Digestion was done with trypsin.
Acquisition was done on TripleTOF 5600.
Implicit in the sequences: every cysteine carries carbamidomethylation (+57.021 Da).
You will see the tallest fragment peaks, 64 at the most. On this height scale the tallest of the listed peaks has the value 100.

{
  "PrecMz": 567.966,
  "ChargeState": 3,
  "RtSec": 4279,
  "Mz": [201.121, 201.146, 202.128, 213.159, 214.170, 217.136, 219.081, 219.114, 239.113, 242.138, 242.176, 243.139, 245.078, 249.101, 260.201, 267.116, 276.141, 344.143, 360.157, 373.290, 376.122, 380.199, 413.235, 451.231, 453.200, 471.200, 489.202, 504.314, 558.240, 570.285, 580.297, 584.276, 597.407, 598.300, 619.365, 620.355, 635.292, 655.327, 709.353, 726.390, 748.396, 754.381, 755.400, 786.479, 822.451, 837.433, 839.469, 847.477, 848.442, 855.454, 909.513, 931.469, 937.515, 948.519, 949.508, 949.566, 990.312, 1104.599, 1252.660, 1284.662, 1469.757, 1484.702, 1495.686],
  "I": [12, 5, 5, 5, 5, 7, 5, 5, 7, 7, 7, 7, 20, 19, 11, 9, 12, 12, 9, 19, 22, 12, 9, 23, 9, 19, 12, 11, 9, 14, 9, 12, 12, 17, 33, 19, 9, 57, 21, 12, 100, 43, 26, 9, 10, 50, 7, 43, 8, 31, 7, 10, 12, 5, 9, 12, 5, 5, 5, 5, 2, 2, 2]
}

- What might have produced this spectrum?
  AIEHFGVTVEDMLLK [near certain]

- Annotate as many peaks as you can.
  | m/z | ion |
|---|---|
| 748.396 | y(6) |
| 655.327 | b(6) |
| 837.433 | b(8)-H2O |
| 754.381 | b(7) |
| 451.231 | b(4) |
| 471.200 | int(EHFG) |
| 598.300 | b(5) |
| 489.202 | int(EDML) |
| 260.201 | y(2) |
| 504.314 | y(4) |
| 931.469 | y(8)-NH3 |
| 360.157 | int(DML) |
| 580.297 | b(5)-H2O |
| 948.519 | y(8) |
| 1104.599 | y(10) |

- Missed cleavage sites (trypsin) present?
  None present.

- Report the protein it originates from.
  Very long-chain specific acyl-CoA dehydrogenase, mitochondrial (acadvl, A0A8C7VKW3), residues 543 to 557.

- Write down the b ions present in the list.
  b4, b5, b6 and b7.